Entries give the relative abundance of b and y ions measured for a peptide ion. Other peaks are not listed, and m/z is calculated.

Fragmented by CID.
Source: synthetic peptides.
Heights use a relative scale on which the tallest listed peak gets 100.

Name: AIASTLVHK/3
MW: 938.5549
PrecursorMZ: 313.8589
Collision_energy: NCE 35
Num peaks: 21
142.589 1 y2 2+
147.113 1 y1
185.128 11 b2
192.124 1 y3 2+
248.666 1 y4 2+
256.166 1 b3
284.172 1 y2
299.190 1 y5 2+
342.706 2 y6 2+
343.198 2 b4
378.224 100 y7 2+
383.240 1 y3
397.232 1 b8 2+
434.766 5 y8 2+
444.245 1 b5
496.324 1 y4
557.329 1 b6
597.372 1 y5
656.398 1 b7
684.404 1 y6
755.441 1 y7

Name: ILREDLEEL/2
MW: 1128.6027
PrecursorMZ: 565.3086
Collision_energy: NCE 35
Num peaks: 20
227.175 2 b2
261.145 8 y2
314.177 1 b5 2+
370.719 1 b6 2+
383.277 7 b3
390.187 3 y3
435.240 12 b7 2+
452.225 1 y7 2+
499.761 100 b8 2+
503.271 2 y4
508.767 2 y8 2+
512.319 4 b4
618.298 1 y5
627.346 6 b5
740.430 18 b6
747.341 2 y6
869.473 53 b7
903.442 5 y7
998.515 26 b8
1016.526 1 y8

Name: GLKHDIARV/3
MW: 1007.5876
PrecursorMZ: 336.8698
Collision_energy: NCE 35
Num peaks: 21
118.086 3 y1
171.113 11 b2
173.116 1 y3 2+
218.637 16 b4 2+
229.658 10 y4 2+
274.187 4 y2
276.150 100 b5 2+
287.171 14 y5 2+
299.208 5 b3
345.224 56 y3
355.701 25 y6 2+
368.211 1 b7 2+
419.748 48 y7 2+
436.267 6 b4
446.262 17 b8 2+
458.309 90 y4
476.290 4 y8 2+
551.294 12 b5
573.336 20 y5
664.378 1 b6
710.394 1 y6